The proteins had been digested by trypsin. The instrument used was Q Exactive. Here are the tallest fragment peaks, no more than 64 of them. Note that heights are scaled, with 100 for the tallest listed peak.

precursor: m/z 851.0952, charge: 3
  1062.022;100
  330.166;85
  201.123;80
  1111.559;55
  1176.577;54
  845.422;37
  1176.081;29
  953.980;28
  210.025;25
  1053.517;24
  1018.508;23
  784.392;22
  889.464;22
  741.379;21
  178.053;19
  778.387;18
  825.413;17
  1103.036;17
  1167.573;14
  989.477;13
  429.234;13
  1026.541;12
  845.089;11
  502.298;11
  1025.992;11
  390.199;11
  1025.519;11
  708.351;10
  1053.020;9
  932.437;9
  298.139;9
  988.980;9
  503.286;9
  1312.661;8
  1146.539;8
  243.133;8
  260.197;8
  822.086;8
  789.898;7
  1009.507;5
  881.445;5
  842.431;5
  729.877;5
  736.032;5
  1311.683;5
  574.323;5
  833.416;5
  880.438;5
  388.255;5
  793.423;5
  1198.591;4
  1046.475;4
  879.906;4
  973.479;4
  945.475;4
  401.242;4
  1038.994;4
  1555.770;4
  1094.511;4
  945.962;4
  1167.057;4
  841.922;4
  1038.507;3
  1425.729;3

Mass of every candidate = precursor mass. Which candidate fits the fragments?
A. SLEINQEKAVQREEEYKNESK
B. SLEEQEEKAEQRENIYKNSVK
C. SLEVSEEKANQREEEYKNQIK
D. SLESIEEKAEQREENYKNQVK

Choose C, SLEVSEEKANQREEEYKNQIK. Matched b and y fragment ions: 4 for A, 6 for B, 17 for C and 4 for D.

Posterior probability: 0.99
Ions assigned:
201.123	b2+
243.133	int. LE
260.197	y2+
330.166	b3+
388.255	y3+
401.242	a4+
429.234	b4+
502.298	y4+
784.392	y19+++
789.898	y12++
822.086	y20+++
825.413	y13++
845.089	precursor-H2O+++
845.422	precursor-NH3+++
879.906	b15++
889.464	y14++
945.475	y15-NH3++
953.980	y15++
973.479	b9+
1009.507	y16-H2O++
1018.508	y16++
1053.020	y17-H2O++
1053.517	y17-NH3++
1062.022	y17++
1103.036	y18-NH3++
1111.559	y18++
1146.539	b19++
1167.573	y19-NH3++
1176.081	y19++
1176.577	y19++ isotope